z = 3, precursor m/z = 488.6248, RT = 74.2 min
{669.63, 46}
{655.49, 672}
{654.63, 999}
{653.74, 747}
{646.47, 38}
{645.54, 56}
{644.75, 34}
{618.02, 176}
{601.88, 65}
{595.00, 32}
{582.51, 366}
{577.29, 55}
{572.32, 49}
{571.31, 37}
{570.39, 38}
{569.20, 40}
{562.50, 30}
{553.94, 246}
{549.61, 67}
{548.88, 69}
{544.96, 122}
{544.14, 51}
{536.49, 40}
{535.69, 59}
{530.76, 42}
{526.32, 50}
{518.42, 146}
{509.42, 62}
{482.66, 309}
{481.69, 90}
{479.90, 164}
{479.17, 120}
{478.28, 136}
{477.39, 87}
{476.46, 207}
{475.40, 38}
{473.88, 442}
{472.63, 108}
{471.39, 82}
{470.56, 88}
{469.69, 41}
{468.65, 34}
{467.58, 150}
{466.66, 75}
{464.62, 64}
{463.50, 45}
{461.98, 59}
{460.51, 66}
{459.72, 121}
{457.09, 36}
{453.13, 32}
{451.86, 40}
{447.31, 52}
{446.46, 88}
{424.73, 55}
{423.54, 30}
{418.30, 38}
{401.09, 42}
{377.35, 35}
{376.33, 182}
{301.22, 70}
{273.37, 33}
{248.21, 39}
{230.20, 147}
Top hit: [+229.1629]-APQVVAEAAK[+229.1629] with a sodium ion in place of a proton (+21.982 Da) (unlocalised)
Confidence: low, 40%
Observed mass: 1462.853 Da
Matched peaks: b7++ at 473.88, y9++ at 582.51, parent-H2O+++ at 482.66, y1 at 376.33, y3 at 518.42, b9++ at 544.96, b1 at 301.22, b3 at 526.32, y1 iso1 at 377.35

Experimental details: Taxon: Homo sapiens. The digest was prepared with trypsin. Measured on Orbitrap Fusion Lumos (CID). Fragment m/z values are accurate only to about 0.5.